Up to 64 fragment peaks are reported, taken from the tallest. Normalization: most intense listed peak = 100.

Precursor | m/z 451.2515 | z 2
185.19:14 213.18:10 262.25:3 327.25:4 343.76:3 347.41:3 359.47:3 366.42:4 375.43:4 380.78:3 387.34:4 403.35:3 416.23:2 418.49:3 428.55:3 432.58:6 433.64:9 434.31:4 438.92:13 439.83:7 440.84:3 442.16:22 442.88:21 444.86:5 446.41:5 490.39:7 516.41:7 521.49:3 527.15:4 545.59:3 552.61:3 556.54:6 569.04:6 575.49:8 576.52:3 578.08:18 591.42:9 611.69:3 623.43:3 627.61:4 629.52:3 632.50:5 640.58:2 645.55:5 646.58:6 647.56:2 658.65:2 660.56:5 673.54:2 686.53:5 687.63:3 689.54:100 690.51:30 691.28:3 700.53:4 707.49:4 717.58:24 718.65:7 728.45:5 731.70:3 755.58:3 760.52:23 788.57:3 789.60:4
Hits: {"LVNEALDK": "98%"}
PTMs: none | Chemical formula: C39H68N10O14 | Calculated mass: 900.4916 Da | Intensity explained: 42%
Fragment ions:
* 185.19 = a2
* 213.18 = b2
* 262.25 = y2
* 327.25 = b3
* 375.43 = y3
* 442.16 = prec-H2O^2
* 446.41 = y4
* 575.49 = y5
* 576.52 = y5 isotope
* 623.43 = b6-NH3
* 640.58 = b6
* 689.54 = y6
* 690.51 = y6 isotope
* 755.58 = b7
* 788.57 = y7

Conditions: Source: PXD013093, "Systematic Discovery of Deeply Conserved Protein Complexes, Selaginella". Species sampled: Selaginella moellendorffii. Recorded for this sample: run type: fraction series; material: green tissue; extract: native protein extract, size exclusion chromatography; fraction: SEC fraction 12. Digestion: trypsin. Acquired on Orbitrap Fusion Lumos. Fragment tolerance: 0.5 m/z.